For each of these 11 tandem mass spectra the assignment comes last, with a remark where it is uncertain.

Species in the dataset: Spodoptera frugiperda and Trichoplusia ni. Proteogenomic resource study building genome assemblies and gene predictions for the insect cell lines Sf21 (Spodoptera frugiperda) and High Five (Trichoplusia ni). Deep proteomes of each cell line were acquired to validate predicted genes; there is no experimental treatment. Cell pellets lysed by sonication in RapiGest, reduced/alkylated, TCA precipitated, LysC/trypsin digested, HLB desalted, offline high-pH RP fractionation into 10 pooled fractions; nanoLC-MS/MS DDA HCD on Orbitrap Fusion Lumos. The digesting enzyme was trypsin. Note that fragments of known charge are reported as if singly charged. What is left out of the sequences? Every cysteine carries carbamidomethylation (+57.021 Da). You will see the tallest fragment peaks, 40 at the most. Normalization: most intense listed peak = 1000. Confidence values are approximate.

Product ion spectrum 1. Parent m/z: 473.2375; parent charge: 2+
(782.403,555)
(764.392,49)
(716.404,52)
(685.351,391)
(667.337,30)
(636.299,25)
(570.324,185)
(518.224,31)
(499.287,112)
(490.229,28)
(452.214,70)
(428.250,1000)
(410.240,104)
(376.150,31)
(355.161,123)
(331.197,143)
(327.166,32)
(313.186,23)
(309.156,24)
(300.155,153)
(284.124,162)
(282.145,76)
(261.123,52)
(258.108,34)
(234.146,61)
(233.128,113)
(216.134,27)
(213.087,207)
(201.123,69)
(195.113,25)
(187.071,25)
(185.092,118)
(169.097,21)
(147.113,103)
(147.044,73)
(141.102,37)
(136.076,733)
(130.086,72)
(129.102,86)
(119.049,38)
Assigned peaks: y1 +K (147.113); y2 +S (234.146); y3 +P (331.197); y4 +P (428.250); y5 +A (499.287); y6 +A (570.324); y7 +D (685.351); y8 +P (782.403); b2 +YP (261.123); b3 +D (376.150); b5 +AA (518.224); y1-H2O (129.102); y1-NH3 (130.086); y2-H2O (216.134); y3-H2O (313.186); y4-H2O (410.240); y7-H2O (667.337); y8-H2O (764.392); a2 (233.128); a5 (490.229); int AP-CO (141.102); int AP (169.097); int PS (185.092); int DA (187.071); int PP (195.113); int PD (213.087); int DAA (258.108); int PPS (282.145); int PDA (284.124); int PDAA (355.161); int PDAAP (452.214); imm(Y) (136.076)
Peptide: YPDAAPPSK, confident
Monoisotopic mass: 944.4603 Da; Error: +0.1 ppm; Explained intensity: 91%; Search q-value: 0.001; Neutral mass: 944.460 Da; Residues whose order the peaks leave open: none

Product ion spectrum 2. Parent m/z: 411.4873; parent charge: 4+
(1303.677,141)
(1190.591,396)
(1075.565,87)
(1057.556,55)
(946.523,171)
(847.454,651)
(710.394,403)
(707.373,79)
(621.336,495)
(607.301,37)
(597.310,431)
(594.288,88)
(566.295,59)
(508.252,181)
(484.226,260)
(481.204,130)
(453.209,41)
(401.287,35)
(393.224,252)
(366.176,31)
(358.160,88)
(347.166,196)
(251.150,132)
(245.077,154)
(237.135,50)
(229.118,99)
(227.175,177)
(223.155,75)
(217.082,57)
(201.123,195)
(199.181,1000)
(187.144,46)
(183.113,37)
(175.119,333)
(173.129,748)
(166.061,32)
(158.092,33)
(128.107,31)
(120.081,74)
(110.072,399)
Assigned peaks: y1 +R (175.119); y3 +GD (347.166); y4 +H (484.226); y5 +L (597.310); y6 +L (710.394); y7 +H (847.454); y8 +V (946.523); y9 +E (1075.565); y10 +D (1190.591); y11 +I (1303.677); b2 +LI (227.175); y1-NH3 (158.092); y9-H2O (1057.556); a2 (199.181); int ID-CO (201.123); int DE-CO (217.082); int HL-CO (223.155); int ID (229.118); int VH (237.135); int DE (245.077); int HL (251.150); int IDE (358.160); int EVH (366.176); int DEVH (481.204); imm(H) (110.072)
Peptide: LIIIDEVHLLHGDR, tentative; else LLIIDEVHLLHGDR, tentative
Leucine and isoleucine cannot be told apart here.
Neutral mass: 1641.920 Da

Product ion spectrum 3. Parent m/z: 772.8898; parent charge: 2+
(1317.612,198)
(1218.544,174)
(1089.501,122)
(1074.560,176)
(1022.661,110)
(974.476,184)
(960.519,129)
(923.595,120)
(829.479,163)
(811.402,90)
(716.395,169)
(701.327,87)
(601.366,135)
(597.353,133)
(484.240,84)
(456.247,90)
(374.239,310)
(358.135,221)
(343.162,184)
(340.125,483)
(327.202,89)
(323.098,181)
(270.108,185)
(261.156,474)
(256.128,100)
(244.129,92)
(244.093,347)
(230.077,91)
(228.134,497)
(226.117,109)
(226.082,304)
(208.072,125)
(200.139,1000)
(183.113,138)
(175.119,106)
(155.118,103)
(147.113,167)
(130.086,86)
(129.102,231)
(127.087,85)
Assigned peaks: y1 +K (147.113); y2 +N (261.156); y3 +L (374.239); y5 +NI (601.366); y6 +D (716.395); y7 +L (829.479); y8 +M (960.519); y9 +N (1074.560); b2 +EN (244.093); b3 +N (358.135); y1-H2O (129.102); y1-NH3 (130.086); y2-NH3 (244.129); b2-H2O (226.082); b3-H2O (340.125); int NL-CO (200.139); int NL (228.134); int DN (230.077); int LDN (343.162); int LDNI (456.247)
Peptide: ENNLNMLDNILNK, confident
Monoisotopic mass: 1543.7664 Da; Error: -0.9 ppm; Explained intensity: 68%; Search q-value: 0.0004; Neutral mass: 1543.765 Da; Residues whose order the peaks leave open: E1-N2, N9-I10

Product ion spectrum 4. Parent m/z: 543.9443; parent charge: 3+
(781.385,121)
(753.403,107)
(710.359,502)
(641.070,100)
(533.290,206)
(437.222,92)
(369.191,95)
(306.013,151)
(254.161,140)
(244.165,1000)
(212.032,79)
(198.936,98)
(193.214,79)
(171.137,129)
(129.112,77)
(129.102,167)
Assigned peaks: y2 +PK (244.165); y5 +TST (533.290); b2 +RP (254.161); b7 (710.359); b8 +A (781.385); y1-H2O (129.102); a1 (129.112); a8 (753.403)
Peptide: RPPTGSNANTTTSTPK, fairly confident
Monoisotopic mass: 1628.8118 Da; Error: -0.5 ppm; Explained intensity: 74%; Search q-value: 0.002; Neutral mass: 1628.811 Da; Residues whose order the peaks leave open: R1-P2, P3-N7, N9-T11, T12-T14, P15-K16

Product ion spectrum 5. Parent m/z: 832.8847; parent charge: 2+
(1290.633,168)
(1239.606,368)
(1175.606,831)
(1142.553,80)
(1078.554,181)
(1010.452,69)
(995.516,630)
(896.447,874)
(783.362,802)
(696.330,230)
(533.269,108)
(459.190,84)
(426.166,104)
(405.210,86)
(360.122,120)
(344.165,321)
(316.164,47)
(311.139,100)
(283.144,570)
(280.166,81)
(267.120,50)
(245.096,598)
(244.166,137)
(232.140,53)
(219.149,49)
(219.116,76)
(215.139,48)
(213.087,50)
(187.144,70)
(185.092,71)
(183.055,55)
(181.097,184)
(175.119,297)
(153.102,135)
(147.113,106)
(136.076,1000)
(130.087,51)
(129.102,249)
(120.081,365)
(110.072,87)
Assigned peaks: y1 +R (175.119); y3 +TE (405.210); y4 +Q (533.269); y5 +Y (696.330); y6 +S (783.362); y7 +L (896.447); y8 +V (995.516); y9 +M[+15.9949] (1142.553); y10 +P (1239.606); b2 +YF (311.139); b3 +D (426.166); y9-CH4SO (1078.554); y10-CH4SO (1175.606); y11-CH4SO (1290.633); a2 (283.144); int DP-CO (185.092); int DP (213.087); int PM[+15.9949] (245.096); int PM[+15.9949]V (344.165); int DPM[+15.9949] (360.122); int DPM[+15.9949]V (459.190); imm(F) (120.081); imm(Y) (136.076)
Peptide: YFDPM[+15.9949]VLSYQTER, confident
Monoisotopic mass: 1663.7552 Da; Error: -0.2 ppm; Explained intensity: 84%; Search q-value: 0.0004; Neutral mass: 1663.755 Da; Residues whose order the peaks leave open: Y1-F2, T11-E12

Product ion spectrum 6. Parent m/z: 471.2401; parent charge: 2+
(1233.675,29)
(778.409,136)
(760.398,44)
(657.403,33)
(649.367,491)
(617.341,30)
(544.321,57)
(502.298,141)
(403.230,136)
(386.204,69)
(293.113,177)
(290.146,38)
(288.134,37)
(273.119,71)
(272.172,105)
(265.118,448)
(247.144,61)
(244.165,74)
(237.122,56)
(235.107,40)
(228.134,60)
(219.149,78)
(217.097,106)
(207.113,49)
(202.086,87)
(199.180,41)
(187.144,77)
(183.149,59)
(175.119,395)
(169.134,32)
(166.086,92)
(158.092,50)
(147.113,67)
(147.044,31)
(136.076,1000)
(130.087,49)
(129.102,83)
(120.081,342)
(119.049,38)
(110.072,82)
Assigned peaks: y1 +R (175.119); y2 +D (290.146); y3 +L (403.230); y4 +V (502.298); y5 +F (649.367); y6 +E (778.409); b2 +YE (293.113); y1-NH3 (158.092); y2-NH3 (273.119); y3-NH3 (386.204); y6-H2O (760.398); a2 (265.118); int FV-CO (219.149); int FV (247.144); imm(F) (120.081); imm(Y) (136.076)
Peptide: YEFVLDR, confident
Monoisotopic mass: 940.4654 Da; Error: +0.2 ppm; Explained intensity: 72%; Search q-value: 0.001; Neutral mass: 940.466 Da; Residues whose order the peaks leave open: none

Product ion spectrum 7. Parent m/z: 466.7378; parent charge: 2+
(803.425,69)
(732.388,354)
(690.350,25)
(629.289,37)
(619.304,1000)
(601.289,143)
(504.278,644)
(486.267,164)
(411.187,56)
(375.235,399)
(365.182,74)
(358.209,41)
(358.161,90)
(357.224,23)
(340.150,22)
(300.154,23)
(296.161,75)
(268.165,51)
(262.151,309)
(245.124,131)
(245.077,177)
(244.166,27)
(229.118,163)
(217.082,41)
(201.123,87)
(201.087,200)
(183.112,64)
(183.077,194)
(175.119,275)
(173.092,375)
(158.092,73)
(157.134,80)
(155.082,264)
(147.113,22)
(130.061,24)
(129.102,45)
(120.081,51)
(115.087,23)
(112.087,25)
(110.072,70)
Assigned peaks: y1 +R (175.119); y2 +S (262.151); y3 +L (375.235); y4 +E (504.278); y5 +D (619.304); y6 +L (732.388); y7 +A (803.425); b2 +EA (201.087); y1-NH3 (158.092); y2-NH3 (245.124); y3-H2O (357.224); y3-NH3 (358.209); y4-H2O (486.267); y5-H2O (601.289); b2-H2O (183.077); b3-H2O (296.161); b4-H2O (411.187); a2 (173.092); int LS-H2O (183.112); int LS (201.123); int DE-CO (217.082); int LD (229.118); int DE (245.077); int ALD (300.154); int LDE-H2O (340.150); int LDE (358.161); imm(R-NH3) (112.087)
Peptide: EALDELSR, confident
Monoisotopic mass: 931.4611 Da; Error: -0.0 ppm; Explained intensity: 87%; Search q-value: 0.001; Neutral mass: 931.461 Da; Residues whose order the peaks leave open: none

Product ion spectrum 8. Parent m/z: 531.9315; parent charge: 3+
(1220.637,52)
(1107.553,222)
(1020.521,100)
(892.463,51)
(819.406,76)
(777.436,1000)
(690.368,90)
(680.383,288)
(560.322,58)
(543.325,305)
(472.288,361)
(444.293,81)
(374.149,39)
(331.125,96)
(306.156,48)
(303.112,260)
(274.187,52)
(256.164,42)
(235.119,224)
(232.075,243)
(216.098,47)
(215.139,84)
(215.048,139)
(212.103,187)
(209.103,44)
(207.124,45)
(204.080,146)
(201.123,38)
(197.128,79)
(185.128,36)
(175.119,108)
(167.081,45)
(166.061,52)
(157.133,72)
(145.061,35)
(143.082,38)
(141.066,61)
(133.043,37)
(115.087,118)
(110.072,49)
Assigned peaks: y1 +R (175.119); y4 +PLS (472.288); y5 +A (543.325); y6 +H (680.383); y7 +P (777.436); y8 +D (892.463); y10 +GA (1020.521); y11 +S (1107.553); y12 +L (1220.637); b2 +AC (232.075); b3 +A (303.112); b4 +A (374.149); a2 (204.080); int AA-CO (115.087); int AA (143.082); int SG (145.061); int AL-CO (157.133); int AL (185.128); int LS (201.123); int PH-CO (207.124); int HA (209.103); int SGA (216.098); int PH (235.119); int AAL (256.164); int PHA (306.156); int SGAD (331.125); imm(H) (110.072); imm(C(cam)) (133.043)
Peptide: ACAALSGADPHAPLSR, confident
Monoisotopic mass: 1592.7729 Da; Error: -0.2 ppm; Explained intensity: 80%; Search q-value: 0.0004; Neutral mass: 1592.773 Da; Residues whose order the peaks leave open: A1-C2, G7-A8, P13-S15

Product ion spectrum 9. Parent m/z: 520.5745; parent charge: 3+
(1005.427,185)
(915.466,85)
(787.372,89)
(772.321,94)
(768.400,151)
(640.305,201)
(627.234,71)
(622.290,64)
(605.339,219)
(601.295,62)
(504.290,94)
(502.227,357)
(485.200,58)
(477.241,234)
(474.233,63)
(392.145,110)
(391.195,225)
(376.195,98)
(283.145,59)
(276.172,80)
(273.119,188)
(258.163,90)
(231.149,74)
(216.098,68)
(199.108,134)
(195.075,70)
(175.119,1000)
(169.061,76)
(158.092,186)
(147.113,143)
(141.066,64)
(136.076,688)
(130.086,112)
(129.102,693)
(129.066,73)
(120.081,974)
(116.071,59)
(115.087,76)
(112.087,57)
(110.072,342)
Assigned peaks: y1 +R (175.119); y3 +SN (376.195); y4 +T (477.241); y5 +Y (640.305); y6 +F (787.372); y1-NH3 (158.092); y5-H2O (622.290); b2-H2O(2+) (120.081); int SQ (216.098); imm(R-NH3) (112.087); imm(Y) (136.076)
Peptide: KQGEDSQFYTSNR, fairly confident
Monoisotopic mass: 1558.7012 Da; Error: +0.3 ppm; Explained intensity: 47%; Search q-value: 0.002; Organism: Spodoptera frugiperda; Neutral mass: 1558.702 Da; Residues whose order the peaks leave open: K1-Q7, S11-N12

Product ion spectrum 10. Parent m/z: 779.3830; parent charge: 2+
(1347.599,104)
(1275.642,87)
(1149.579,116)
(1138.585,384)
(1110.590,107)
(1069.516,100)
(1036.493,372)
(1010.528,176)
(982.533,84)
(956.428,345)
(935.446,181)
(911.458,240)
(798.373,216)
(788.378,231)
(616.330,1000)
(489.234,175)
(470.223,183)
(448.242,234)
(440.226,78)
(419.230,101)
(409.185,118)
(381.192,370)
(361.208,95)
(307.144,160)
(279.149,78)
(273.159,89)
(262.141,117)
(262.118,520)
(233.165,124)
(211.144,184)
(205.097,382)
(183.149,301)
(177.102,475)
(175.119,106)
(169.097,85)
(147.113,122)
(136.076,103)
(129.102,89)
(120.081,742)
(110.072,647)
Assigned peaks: y1 +K (147.113); y2 +D (262.141); y3 +V (361.208); y4 +S (448.242); y6 +PA (616.330); y8 +GD (788.378); y9 +F (935.446); y10 +T (1036.493); y11 +I (1149.579); b2 +GF (205.097); b3 +G (262.118); b4 +F (409.185); y1-H2O (129.102); a2 (177.102); a4 (381.192); int PA (169.097); int GFIT (419.230); int PASVD (470.223); imm(F) (120.081)
Peptide: GFGFITFGDPASVDK, confident
Monoisotopic mass: 1556.7511 Da; Error: +0.2 ppm; Explained intensity: 59%; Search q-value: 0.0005; Neutral mass: 1556.751 Da; Residues whose order the peaks leave open: G1-F2, G8-D9, P10-A11

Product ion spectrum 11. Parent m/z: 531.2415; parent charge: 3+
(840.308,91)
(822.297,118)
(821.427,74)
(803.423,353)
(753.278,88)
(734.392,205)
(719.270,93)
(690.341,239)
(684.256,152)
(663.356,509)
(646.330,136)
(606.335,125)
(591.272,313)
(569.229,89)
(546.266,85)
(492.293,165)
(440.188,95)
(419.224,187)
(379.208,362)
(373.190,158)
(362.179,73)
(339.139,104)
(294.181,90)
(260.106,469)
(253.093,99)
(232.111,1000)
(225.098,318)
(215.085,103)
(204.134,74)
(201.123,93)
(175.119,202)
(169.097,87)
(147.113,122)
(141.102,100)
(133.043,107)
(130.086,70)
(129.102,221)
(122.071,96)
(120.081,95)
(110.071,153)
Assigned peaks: y1 +R (175.119); y3 +GF (379.208); y4 +L (492.293); y5 +N (606.335); y6 +G (663.356); y7 +A (734.392); y8 +S (821.427); b2 +SH (225.098); b3 +N (339.139); b4 +T (440.188); b5 +E (569.229); b6 +D (684.256); y3-NH3 (362.179); y6-NH3 (646.330); b7-H2O (753.278); b8-H2O (840.308); imm(H) (110.071); imm(F) (120.081)
Peptide: SHNTEDSSAGNLGFR, confident
Monoisotopic mass: 1590.7023 Da; Error: +0.3 ppm; Explained intensity: 41%; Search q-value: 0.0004; Neutral mass: 1590.703 Da; Residues whose order the peaks leave open: S1-H2, G13-F14